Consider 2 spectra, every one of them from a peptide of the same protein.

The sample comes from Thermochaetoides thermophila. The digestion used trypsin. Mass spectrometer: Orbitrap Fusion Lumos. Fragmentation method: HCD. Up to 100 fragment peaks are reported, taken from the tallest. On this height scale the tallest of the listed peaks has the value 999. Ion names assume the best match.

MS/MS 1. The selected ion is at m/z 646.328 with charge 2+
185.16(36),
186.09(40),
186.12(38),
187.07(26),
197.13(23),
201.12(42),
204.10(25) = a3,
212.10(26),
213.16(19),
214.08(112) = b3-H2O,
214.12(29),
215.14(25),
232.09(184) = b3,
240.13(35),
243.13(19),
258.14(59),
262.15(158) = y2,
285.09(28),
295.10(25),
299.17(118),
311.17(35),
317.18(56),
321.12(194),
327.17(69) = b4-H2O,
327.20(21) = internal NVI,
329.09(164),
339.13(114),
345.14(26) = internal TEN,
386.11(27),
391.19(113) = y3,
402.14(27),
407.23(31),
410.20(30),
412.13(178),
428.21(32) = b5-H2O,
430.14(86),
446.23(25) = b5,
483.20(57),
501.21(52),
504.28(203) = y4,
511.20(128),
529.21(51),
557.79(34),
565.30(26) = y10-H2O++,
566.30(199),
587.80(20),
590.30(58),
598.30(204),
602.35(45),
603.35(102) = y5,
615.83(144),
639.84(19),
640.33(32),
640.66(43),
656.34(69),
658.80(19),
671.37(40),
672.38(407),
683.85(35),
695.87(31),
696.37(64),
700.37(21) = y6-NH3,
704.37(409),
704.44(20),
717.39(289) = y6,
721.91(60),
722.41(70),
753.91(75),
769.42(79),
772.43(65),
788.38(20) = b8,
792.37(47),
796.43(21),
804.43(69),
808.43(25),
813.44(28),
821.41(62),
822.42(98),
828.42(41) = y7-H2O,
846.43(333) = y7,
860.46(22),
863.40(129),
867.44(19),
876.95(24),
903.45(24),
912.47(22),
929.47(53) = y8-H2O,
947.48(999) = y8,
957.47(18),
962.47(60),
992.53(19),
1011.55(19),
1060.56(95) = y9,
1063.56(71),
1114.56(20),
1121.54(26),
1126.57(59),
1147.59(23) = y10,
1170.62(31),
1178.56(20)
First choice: SGSITENVIESR
Assignment confidence: 0.99
Probable second peptide in the scan: GLSAVAQC[Carbamidomethyl]ESLR, charge 2, m/z 645.83; its peaks: b3 258.14, y6 792.37, y7 863.40, y8 962.47

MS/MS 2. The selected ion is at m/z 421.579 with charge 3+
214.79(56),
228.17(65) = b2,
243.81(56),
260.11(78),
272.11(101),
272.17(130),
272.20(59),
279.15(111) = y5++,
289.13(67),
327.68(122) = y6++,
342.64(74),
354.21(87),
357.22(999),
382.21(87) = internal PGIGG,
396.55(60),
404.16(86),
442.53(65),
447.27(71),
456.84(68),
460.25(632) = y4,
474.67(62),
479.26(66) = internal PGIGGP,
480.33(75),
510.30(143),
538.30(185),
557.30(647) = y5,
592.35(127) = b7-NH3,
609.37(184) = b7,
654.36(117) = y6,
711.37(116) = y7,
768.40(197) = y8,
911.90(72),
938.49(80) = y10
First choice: VKPGIGGPPPSTR
Assignment confidence: 0.99

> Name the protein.
Uncharacterized protein (CTHT_0043190, G0SAR2, Chaetomium thermophilum).

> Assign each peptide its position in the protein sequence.
VKPGIGGPPPSTR (514-526), SGSITENVIESR (657-668).

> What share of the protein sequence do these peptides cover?
The covered part amounts to 25 of 816 residues (3%).